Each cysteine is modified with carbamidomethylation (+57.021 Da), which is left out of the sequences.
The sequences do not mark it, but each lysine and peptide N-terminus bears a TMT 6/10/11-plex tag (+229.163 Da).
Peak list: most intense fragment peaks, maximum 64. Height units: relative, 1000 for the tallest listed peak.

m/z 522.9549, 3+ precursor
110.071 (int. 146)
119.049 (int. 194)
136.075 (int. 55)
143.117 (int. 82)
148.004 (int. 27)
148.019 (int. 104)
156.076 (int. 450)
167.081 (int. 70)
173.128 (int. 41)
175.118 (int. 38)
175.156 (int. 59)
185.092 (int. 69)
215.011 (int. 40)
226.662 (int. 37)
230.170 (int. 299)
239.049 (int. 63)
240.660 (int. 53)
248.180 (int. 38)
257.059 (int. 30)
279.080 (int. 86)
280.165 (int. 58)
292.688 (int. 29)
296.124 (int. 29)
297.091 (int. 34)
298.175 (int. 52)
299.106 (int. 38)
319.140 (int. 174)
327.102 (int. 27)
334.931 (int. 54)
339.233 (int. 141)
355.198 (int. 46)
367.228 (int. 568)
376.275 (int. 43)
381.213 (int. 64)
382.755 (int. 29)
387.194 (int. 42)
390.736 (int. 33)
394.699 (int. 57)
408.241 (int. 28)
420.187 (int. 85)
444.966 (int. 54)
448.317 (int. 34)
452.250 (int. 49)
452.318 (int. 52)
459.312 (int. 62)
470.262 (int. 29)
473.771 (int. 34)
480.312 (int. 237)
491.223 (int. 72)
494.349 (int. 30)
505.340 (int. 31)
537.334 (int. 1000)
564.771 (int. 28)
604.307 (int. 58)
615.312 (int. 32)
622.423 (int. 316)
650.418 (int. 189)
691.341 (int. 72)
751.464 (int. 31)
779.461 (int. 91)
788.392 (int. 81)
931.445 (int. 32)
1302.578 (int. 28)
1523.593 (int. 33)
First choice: HIGIEPSLATYH [confident, 99%]
PTMs: only the fixed ones
Elemental formula: C69[13C]4H112N17[15N]O20
Calculated mass: 1565.8405 Da
Mass error: +1.5 ppm
Explained intensity: 72%
Cleavages seen: 11 of 11
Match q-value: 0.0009
From protein: Small ribosomal subunit protein mS39 (Ptcd3, Q14C51)
Position in protein: 361-372
Peptide ends: one end was not made by the enzyme
Order not shown by the fragments: none
Fragment assignments: 110.071 imm H; 136.075 imm Y; 156.076 y(1); 167.081 int(PS-H2O); 185.092 int(PS); 230.170 intact tag; 240.660 b(2)++; 280.165 int(PSL-H2O); 298.175 int(PSL); 319.140 y(2); 339.233 a(1); 367.228 b(1); 394.699 y(7)++; 420.187 y(3); 452.318 a(2); 470.262 int(PSLAT); 480.312 b(2); 491.223 y(4); 537.334 b(3); 604.307 y(5); 622.423 a(4); 650.418 b(4); 691.341 y(6); 751.464 a(5); 779.461 b(5); 788.392 y(7)

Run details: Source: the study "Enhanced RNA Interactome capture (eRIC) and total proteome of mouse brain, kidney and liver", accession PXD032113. This sample is of Mus musculus origin. Sample details: strain: C57BL/6J; genotype: wild type. The protease here was trypsin. The data come from Orbitrap Fusion Lumos.